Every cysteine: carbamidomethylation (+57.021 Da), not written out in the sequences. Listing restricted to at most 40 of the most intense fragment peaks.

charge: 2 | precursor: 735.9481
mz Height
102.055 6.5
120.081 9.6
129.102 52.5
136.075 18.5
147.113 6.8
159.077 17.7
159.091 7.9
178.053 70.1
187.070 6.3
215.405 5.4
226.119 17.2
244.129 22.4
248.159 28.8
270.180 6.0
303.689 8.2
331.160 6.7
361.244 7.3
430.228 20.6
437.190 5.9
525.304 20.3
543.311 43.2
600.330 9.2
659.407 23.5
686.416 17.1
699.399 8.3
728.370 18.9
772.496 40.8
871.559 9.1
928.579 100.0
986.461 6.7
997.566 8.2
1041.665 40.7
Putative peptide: VSDKLGVIANLLTK
Chance of being right: 0.99
Other contenders: none
Mass error: -0.1 ppm; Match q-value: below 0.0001; Source protein: Phosphoglycerate kinase (pgk, A0A9R0NVD3); Protein's organism: Amycolatopsis mediterranei; Stretches of unproven order: S2-K4, A9-N10
Fragment ions: {"y1-H2O": 129.102, "y1": 147.113, "internal DK": 244.129, "y2": 248.159, "internal LGV": 270.180, "internal SDK": 331.160, "y3": 361.244, "b4": 430.228, "b5-H2O": 525.304, "b5": 543.311, "b6": 600.330, "y6": 659.407, "y13(2+)": 686.416, "b7": 699.399, "y7": 772.496, "y8": 871.559, "y9": 928.579, "b10": 997.566, "y10": 1041.665}

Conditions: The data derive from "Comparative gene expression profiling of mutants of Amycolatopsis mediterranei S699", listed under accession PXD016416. The sample was obtained from Amycolatopsis mediterranei S699. The sample: material: cells. Proteolysis: trypsin. Instrument of acquisition: Q Exactive.